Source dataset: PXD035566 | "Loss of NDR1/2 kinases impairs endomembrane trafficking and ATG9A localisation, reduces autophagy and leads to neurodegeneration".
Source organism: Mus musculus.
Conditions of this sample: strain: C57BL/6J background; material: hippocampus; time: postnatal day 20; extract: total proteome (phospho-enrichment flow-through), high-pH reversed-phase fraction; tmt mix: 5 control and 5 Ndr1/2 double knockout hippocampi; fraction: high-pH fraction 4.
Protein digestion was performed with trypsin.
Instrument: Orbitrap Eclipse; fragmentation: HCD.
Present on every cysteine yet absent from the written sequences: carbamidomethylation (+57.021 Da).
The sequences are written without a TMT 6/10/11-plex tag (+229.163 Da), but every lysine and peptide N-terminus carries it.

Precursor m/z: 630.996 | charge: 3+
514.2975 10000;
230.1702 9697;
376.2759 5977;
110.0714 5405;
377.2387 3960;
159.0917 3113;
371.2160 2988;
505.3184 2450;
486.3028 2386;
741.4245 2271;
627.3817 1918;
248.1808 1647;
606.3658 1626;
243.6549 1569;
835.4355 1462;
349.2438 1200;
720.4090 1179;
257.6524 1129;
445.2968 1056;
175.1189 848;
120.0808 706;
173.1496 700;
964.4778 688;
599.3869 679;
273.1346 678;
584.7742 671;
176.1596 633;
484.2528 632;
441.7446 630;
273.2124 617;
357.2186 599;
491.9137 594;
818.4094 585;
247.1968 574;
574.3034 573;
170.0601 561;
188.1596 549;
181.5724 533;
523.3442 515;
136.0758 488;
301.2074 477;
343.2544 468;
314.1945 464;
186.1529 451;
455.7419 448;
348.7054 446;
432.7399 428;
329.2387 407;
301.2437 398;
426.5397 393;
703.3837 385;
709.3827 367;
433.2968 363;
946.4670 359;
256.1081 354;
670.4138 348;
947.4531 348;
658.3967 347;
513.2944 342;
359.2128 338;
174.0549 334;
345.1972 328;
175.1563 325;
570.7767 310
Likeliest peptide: FHINWEDNTEK, almost certain
Modifications: only the fixed ones
Theoretical neutral mass: 1889.9678 Da
Explained intensity: 74%
Cleavages seen: 10 of 10
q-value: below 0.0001
Protein: Histone chaperone ASF1A (Asf1a, Q9CQE6)
Protein positions: 149-159
Stretches of unproven order: none
Annotation:
514.2975 10000 [b2];
230.1702 9697 [whole tag];
376.2759 5977 [y1];
110.0714 5405 [imm H];
377.2387 3960 [b1];
159.0917 3113 [imm W];
371.2160 2988 [b4 2+];
505.3184 2450 [y2];
486.3028 2386 [a2];
741.4245 2271 [b4];
627.3817 1918 [b3];
248.1808 1647 [n/a];
606.3658 1626 [y3];
243.6549 1569 [n/a];
835.4355 1462 [y5];
349.2438 1200 [a1];
720.4090 1179 [y4];
257.6524 1129 [b2 2+];
445.2968 1056 [n/a];
175.1189 848 [n/a];
120.0808 706 [imm F];
173.1496 700 [n/a];
964.4778 688 [y6];
599.3869 679 [a3];
273.1346 678 [n/a];
584.7742 671 [n/a];
176.1596 633 [n/a];
484.2528 632 [n/a];
441.7446 630 [n/a];
273.2124 617 [n/a];
357.2186 599 [n/a];
491.9137 594 [n/a];
818.4094 585 [y5-NH3];
247.1968 574 [n/a];
574.3034 573 [n/a];
170.0601 561 [n/a];
188.1596 549 [n/a];
181.5724 533 [n/a];
523.3442 515 [n/a];
136.0758 488 [n/a];
301.2074 477 [n/a];
343.2544 468 [n/a];
314.1945 464 [b3 2+];
186.1529 451 [n/a];
455.7419 448 [b5-NH3 2+];
348.7054 446 [n/a];
432.7399 428 [n/a];
329.2387 407 [n/a];
301.2437 398 [n/a];
426.5397 393 [n/a];
703.3837 385 [y4-NH3];
709.3827 367 [n/a];
433.2968 363 [n/a];
946.4670 359 [y6-H2O];
256.1081 354 [n/a];
670.4138 348 [n/a];
947.4531 348 [y6-NH3];
658.3967 347 [n/a];
513.2944 342 [n/a];
359.2128 338 [n/a];
174.0549 334 [n/a];
345.1972 328 [n/a];
175.1563 325 [n/a];
570.7767 310 [n/a]